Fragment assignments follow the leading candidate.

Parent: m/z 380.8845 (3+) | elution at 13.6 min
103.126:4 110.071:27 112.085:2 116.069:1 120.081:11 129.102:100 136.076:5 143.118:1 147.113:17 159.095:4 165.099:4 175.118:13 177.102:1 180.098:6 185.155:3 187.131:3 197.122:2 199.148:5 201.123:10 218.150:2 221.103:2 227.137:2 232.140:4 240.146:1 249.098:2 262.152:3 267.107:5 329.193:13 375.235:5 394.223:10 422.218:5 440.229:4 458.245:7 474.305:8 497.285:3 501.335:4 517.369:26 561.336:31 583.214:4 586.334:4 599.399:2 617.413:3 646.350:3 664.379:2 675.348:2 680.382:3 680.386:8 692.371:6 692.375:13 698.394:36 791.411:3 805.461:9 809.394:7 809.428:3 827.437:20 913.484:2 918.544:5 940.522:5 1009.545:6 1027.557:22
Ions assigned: imm(H) (110.071), y1 (175.118), b2 (201.123), y2 (262.152), y3 (375.235), y4 (474.305), y5 (561.336), y6-H2O (680.386), y6 (698.394), y7-H2O (809.428), y7 (827.437), y8 (940.522), y9-H2O (1009.545), y9 (1027.557)
Potential peptides:
1) ISLEHSVISR (secure, 99%)
Chemical formula: C49H85N15O16
Precursor mass error: +1.6 ppm
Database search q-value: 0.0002

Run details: Proteins were proteolysed with trypsin.